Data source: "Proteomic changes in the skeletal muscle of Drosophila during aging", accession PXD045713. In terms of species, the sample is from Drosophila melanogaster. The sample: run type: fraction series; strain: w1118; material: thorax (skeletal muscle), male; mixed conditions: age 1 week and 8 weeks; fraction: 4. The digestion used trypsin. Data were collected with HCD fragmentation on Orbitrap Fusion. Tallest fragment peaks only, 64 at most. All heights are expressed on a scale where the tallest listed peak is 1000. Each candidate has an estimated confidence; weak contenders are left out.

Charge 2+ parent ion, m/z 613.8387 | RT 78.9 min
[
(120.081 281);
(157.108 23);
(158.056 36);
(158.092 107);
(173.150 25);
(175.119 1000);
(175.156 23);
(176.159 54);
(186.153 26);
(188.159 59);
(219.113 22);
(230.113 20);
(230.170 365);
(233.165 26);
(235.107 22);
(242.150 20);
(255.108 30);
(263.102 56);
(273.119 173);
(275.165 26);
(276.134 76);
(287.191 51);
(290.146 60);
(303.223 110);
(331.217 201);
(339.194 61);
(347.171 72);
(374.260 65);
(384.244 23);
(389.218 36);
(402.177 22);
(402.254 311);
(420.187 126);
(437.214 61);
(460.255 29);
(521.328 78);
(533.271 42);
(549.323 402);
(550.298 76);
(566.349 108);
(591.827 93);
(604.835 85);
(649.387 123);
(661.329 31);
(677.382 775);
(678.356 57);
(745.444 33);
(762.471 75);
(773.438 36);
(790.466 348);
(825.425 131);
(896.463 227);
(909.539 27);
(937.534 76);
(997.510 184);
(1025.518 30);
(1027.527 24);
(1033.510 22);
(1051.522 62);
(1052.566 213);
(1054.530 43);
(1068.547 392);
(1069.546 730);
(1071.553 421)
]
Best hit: [TMT6plex]-TAFQLFDR
How sure: near certain
Formula: C54[13C]4H88N13[15N]O15 | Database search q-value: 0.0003 | Neutral mass: 1225.663 Da | Residues whose order the peaks leave open: none
Ion assignments:
175.119 → y1
677.382 → b4
549.323 → b3
230.170 → cleaved tag
790.466 → b5
402.254 → b2
120.081 → imm F
896.463 → y7
1052.566 → b7
331.217 → b1
273.119 → y2-17
825.425 → y6
420.187 → y3-17
649.387 → a4
303.223 → a1
158.092 → y1-17
604.835 → prec-18(2+)
521.328 → a3
276.134 → internal FQ
550.298 → y4
937.534 → b6
762.471 → a5
347.171 → internal AFQ
374.260 → a2
437.214 → y3
290.146 → y2
678.356 → y5
263.102 → internal FD
533.271 → y4-17
389.218 → internal FQL
773.438 → b5-17
661.329 → y5-17
460.255 → internal AFQL
909.539 → a6
157.108 → y1-18
384.244 → b2-18
219.113 → internal AF
235.107 → internal FD-28
242.150 → internal QL